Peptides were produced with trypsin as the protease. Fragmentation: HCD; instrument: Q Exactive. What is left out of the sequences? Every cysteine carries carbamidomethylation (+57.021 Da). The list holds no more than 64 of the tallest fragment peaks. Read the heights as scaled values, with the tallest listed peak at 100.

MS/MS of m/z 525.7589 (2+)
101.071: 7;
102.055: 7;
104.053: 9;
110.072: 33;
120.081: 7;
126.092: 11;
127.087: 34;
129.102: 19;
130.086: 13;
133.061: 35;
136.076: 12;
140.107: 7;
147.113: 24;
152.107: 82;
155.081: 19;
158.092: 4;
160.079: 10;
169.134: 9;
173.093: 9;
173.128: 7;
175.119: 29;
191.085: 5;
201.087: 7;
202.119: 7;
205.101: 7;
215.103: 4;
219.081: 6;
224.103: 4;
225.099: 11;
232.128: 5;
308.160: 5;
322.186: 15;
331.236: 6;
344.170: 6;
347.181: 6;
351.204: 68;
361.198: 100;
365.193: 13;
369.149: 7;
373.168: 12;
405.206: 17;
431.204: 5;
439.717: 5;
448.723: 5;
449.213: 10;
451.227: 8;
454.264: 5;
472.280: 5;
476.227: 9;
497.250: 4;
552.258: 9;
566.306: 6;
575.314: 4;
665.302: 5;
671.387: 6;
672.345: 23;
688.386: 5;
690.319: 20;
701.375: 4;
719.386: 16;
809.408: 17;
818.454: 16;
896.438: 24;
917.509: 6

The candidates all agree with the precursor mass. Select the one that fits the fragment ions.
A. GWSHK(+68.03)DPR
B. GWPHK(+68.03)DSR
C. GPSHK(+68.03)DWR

C, that is, GPSHK(+68.03)DWR. The counts of b and y ions that match are 2 for A, 2 for B and 11 for C.

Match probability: 0.90
Annotation: 175.119 [y1] | 361.198 [y2] | 476.227 [y3] | 672.345 [y4] | 809.408 [y5] | 405.206 [y5++] | 896.438 [y6] | 448.723 [y6++] | 497.250 [y7++] | 155.081 [b2] | 690.319 [b6] | 158.092 [y1-NH3] | 344.170 [y2-NH3] | 439.717 [y6-H2O++] | 224.103 [b3-H2O] | 127.087 [a2] | 449.213 [int(HK(+68.03)D)] | 110.072 [imm(H)]